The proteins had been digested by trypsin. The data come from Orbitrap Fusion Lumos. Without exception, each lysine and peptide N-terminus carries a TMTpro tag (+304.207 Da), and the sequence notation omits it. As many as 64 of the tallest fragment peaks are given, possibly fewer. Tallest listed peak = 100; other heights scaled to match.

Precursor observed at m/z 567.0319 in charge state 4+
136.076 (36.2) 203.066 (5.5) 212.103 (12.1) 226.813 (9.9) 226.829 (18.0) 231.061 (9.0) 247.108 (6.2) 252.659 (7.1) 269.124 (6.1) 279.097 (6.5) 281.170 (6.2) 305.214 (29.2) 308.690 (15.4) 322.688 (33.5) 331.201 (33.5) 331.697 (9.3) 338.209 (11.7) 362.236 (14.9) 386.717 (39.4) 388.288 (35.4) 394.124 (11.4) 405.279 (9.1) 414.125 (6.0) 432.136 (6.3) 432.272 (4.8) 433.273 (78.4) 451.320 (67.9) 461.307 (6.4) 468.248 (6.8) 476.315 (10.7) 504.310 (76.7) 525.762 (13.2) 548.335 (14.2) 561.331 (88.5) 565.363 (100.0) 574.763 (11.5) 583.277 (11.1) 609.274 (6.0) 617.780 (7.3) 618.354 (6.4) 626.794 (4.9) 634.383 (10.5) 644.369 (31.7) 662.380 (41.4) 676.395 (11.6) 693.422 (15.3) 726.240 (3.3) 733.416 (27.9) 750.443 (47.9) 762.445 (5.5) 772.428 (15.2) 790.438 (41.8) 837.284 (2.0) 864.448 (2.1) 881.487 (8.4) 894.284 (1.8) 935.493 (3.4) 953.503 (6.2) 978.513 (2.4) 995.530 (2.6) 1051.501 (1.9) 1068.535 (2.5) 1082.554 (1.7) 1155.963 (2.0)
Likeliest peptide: GAAGTQYDDSNMGQNK (99%)
PTMs: only the fixed ones
Molecular formula: C81[13C]14H151N23[15N]4O34S
Monoisotopic mass: 2264.0989 Da
Intensity explained: 71%
Bonds covered: 15 of 15
Order taken from the database: none
Fragment matches:
565.36 y2
561.33 b4
433.27 b2
504.31 b3
451.32 y1
750.44 y4
790.44 b6
662.38 b5
136.08 immonium Y
644.37 b5-H2O
305.21 cleaved tag
733.42 y4-NH3
693.42 y3
772.43 b6-H2O
362.24 b1
548.34 y2-NH3
676.40 y3-NH3
394.12 internal-YDD
476.32 a3
634.38 a5
405.28 a2
231.06 internal-DD
881.49 y5
279.10 internal-YD
432.14 internal-DDSN
953.50 b7
762.45 a6
203.07 internal-DS
935.49 b7-H2O
995.53 y6
1068.54 b8
1051.50 b8-NH3
1082.55 y7